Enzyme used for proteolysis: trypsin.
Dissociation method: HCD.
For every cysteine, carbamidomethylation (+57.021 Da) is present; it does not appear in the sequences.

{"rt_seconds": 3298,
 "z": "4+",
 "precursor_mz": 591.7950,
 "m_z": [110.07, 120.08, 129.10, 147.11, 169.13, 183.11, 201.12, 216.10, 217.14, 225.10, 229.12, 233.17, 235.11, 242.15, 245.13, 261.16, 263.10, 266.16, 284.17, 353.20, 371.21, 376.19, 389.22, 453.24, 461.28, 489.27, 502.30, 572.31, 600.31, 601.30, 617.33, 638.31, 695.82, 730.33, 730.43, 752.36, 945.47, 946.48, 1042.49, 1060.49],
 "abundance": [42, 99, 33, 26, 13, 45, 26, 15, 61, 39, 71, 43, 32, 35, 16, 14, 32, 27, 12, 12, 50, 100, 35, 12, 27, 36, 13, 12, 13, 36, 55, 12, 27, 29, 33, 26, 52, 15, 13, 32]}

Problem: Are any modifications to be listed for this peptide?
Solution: Yes. What should be reported: deamidation on N12.

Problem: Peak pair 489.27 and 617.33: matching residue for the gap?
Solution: For a gap of 128.06, the match is glutamine (Q), with residue mass 128.06.

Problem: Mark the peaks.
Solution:
376.19,b3+
120.08,F immonium
229.12,b2+
217.14,int LM-CO
617.33,b5+
945.47,y8+
371.21,y3+
233.17,int FL-CO
110.07,H immonium
225.10,int SH
489.27,b4+
601.30,y5+
389.22,int FLQ
242.15,int LQ
730.43,b6+
129.10,y1-H2O+
1060.49,y9+
235.11,int DF-CO
263.10,int DF
695.82,y12++
461.28,a4+
266.16,y2-H2O+
752.36,y13++
201.12,a2+
147.11,y1+
245.13,int LM
216.10,int SQ
261.16,int FL
502.30,int FLQL
1042.49,y9-H2O+
600.31,b5-NH3+
638.31,y11++
353.20,y3-H2O+
284.17,y2+

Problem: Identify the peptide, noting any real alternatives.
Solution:
#1 LDFLQLMIDSQN[+0.9840]SKETESHK	strong, 95%

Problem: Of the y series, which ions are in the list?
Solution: y1, y2, y3, y5, y8, y9, y11, y12 and y13.

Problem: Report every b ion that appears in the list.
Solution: b2, b3, b4, b5 and b6.